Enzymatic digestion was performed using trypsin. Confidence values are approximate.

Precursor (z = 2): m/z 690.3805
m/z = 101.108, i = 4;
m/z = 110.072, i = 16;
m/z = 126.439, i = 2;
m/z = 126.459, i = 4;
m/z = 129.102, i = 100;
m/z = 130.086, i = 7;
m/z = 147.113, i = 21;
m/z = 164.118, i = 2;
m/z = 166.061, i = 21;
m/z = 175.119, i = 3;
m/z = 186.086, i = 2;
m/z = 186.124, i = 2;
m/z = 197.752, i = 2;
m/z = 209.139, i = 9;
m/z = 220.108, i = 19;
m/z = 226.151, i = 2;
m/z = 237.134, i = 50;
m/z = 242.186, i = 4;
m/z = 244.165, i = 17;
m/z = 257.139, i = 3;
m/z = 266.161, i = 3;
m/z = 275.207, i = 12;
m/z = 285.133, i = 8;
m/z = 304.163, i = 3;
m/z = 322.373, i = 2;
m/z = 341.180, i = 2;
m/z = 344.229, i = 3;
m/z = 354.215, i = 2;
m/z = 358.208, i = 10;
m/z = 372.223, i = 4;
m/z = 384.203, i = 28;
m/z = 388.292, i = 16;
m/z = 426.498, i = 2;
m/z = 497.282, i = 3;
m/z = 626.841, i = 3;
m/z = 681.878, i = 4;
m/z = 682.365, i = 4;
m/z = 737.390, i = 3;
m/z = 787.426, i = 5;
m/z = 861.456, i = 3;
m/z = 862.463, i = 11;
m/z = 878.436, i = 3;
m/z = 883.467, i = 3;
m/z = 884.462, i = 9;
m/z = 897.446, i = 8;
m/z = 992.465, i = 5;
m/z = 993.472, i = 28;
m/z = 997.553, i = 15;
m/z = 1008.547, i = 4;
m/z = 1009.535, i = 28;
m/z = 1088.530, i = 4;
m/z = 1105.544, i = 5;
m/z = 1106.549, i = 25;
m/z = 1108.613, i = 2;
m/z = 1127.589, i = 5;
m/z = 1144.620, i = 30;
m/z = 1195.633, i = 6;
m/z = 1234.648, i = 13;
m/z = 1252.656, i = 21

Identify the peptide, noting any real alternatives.
KGSVFTQEDLKK (confidence 99%)

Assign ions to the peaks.
y1-H2O 129.102
y1 147.113
y3 388.292
y11-NH3 1234.648
y2 275.207
y1-NH3 130.086
b9 992.465
b10 1105.544
y8 1008.547
b10-NH3 1088.530
b4 372.223
precursor-NH3++ 681.878
a1 101.108
a4 344.229
y7 861.456
b2 186.124
b4-H2O 354.215
Looks chimeric with: VHFIFNHKNPK/2 at m/z 690.88, with b2 237.134, y2 244.165, y3 358.208, b3 384.203, b4 497.282, y8 997.553, y9 1144.620